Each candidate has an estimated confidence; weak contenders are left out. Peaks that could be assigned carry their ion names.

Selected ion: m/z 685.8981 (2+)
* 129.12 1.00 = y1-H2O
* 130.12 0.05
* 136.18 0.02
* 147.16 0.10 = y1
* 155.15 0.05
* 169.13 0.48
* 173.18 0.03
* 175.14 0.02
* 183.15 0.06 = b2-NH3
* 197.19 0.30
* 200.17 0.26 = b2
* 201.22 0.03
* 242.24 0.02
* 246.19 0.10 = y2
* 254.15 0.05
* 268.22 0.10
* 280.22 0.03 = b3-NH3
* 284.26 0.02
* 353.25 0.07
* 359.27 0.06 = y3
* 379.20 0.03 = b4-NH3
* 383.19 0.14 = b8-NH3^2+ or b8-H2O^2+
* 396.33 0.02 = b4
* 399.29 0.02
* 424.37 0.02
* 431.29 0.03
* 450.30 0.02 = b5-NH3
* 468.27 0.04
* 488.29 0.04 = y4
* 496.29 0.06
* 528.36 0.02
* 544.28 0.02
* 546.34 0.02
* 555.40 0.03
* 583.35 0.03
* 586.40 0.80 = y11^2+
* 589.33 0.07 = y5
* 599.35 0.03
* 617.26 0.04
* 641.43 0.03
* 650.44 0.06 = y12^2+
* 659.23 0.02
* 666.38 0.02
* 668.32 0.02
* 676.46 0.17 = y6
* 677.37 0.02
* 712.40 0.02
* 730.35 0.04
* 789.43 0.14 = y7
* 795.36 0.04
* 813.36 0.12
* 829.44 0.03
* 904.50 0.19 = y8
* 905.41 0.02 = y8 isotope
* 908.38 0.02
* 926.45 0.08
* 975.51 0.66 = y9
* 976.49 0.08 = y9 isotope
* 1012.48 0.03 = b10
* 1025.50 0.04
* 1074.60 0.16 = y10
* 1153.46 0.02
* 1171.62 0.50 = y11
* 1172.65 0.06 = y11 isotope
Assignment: AKPVADLSTEIVK, almost certain
Modified residues: none | Formula: C61H107N15O20 | Precursor mass error: -0.0 ppm | Matched intensity: 69% | Cleavages seen: 12 of 12 | Protein match: Putative virion structural protein 5 (SPN3US_0051, G5DEE4) | Residues: 54-66 | Organism: Salmonella phage | Residues the ladder does not order: none

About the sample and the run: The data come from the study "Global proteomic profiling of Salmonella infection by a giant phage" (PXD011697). Taxon: Salmonella phage SPN3US. Sample conditions: material: cells; medium: M9CA medium with glucose. The protease here was trypsin. Mass spectrometer used: Orbitrap Fusion Lumos. Fragment m/z values are accurate only to about 0.5.